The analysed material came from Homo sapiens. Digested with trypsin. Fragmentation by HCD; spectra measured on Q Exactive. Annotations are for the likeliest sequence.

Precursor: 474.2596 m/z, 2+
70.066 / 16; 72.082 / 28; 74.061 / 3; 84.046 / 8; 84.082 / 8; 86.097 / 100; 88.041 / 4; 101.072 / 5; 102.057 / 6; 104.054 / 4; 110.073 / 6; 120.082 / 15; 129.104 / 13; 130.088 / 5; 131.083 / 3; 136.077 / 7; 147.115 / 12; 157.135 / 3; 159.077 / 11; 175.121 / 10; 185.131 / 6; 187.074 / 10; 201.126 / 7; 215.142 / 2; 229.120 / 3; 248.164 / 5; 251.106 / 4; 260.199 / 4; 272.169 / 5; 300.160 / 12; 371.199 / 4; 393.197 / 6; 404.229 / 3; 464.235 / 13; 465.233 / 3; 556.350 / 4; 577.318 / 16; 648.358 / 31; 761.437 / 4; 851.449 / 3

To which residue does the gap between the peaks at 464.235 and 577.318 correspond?
Between the peaks lies a gap of 113.083, matching leucine or isoleucine (L/I), for which the residue mass is 113.084.

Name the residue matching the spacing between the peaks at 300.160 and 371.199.
A difference of 71.039 is observed; it matches alanine (A), residue mass 71.037.

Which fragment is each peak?
175.121 is y1 | 393.197 is y3 | 464.235 is y4 | 577.318 is y5 | 648.358 is y6 | 761.437 is y7 | 187.074 is b2 | 300.160 is b3 | 371.199 is b4 | 88.041 is a1 | 159.077 is a2 | 157.135 is internal AI-CO | 185.131 is internal AI | 86.097 is L/I immonium | 104.054 is M immonium

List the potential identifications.
DAIALAMSR (confidence 0.99)

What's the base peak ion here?
Ion: L/I immonium. m/z: 86.097. Corresponds to the immonium ion of leucine or isoleucine.

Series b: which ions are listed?
b2, b3 and b4.

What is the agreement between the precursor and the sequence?
From the calculated m/z, 474.2526, an error of +14.8 ppm follows.